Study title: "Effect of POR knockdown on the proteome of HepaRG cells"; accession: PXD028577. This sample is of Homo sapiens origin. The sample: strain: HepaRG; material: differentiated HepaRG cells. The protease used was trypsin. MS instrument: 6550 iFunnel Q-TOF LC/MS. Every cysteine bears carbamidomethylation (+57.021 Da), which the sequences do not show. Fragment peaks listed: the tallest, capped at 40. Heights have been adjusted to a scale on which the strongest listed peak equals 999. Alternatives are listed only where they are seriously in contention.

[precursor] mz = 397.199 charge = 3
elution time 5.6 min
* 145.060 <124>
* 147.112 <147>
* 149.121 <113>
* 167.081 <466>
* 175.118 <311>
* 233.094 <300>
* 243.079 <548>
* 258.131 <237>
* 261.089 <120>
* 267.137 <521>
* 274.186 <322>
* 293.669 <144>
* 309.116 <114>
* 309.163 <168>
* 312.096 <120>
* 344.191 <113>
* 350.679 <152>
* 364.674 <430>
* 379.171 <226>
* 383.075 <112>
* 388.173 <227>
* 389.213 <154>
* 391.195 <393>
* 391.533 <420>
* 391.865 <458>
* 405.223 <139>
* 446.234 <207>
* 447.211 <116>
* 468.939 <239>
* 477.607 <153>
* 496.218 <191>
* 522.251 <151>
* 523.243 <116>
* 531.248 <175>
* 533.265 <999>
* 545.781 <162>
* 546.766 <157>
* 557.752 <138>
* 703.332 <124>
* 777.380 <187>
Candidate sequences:
  VHHEPQLSDK | 0.80
Explained peaks: 147.112 is y1; 344.191 is y6^2; 364.674 is b6^2; 522.251 is b9^2; 391.195 is precursor-H2O^3; 391.533 is precursor-NH3^3; 391.865 is precursor-NH3^3 M+1